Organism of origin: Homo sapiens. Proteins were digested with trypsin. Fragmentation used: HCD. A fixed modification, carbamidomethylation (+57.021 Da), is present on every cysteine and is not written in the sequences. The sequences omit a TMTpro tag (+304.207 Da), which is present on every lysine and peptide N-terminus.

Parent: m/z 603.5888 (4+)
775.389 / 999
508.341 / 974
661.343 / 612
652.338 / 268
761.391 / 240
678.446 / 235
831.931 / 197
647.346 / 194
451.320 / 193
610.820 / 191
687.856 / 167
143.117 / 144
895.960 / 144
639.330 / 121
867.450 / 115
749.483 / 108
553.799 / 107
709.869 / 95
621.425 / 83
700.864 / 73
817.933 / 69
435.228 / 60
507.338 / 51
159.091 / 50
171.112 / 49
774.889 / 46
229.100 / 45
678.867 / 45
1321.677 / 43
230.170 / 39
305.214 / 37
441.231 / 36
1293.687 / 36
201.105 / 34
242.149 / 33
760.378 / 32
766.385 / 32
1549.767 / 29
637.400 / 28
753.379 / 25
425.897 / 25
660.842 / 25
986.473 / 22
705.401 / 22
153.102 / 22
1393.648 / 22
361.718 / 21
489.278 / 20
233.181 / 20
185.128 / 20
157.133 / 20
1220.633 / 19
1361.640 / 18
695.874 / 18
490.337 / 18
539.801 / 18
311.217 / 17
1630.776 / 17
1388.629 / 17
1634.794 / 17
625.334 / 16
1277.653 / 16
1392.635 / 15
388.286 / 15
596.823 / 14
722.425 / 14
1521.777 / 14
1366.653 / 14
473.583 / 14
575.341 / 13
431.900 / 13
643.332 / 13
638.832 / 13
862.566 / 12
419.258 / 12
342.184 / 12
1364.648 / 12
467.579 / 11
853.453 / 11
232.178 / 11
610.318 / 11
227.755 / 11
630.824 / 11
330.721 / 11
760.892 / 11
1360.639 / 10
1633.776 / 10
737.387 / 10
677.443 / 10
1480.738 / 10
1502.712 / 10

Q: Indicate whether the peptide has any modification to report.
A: No, none to report.

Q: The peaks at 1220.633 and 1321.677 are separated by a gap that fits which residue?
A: The spacing of 101.044 matches threonine (T), whose residue mass is 101.048.

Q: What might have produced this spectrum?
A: NFRPGTENTPMIAGLGK
Assignment confidence: 99%

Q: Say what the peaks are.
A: b11^2+ = 775.389 | y2 = 508.341 | b9^2+ = 661.343 | b9-H2O^2+ = 652.338 | y4 = 678.446 | b12^2+ = 831.931 | y1 = 451.320 | b8^2+ = 610.820 | int(GL-CO) = 143.117 | b14^2+ = 895.960 | b13^2+ = 867.450 | y5 = 749.483 | b7^2+ = 553.799 | b10^2+ = 709.869 | y3 = 621.425 | b10-H2O^2+ = 700.864 | int(GL) = 171.112 | int(PM) = 229.100 | b9 = 1321.677 | whole tag = 305.214 | a9 = 1293.687 | int(PM-CO) = 201.105 | int(IAG) = 242.149 | b11-H2O^2+ = 766.385 | b11 = 1549.767 | b3-NH3 = 705.401 | b3^2+ = 361.718 | b6^2+ = 489.278 | int(IA) = 185.128 | int(IA-CO) = 157.133 | b8 = 1220.633 | y3^2+ = 311.217 | b3 = 722.425 | a11 = 1521.777 | y6 = 862.566 | b1 = 419.258 | int(PMI) = 342.184

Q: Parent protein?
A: Selenocysteine lyase (SCLY, Q96I15), residues 291 to 307.

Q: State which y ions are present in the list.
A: y1, y2, y3, y4, y5 and y6.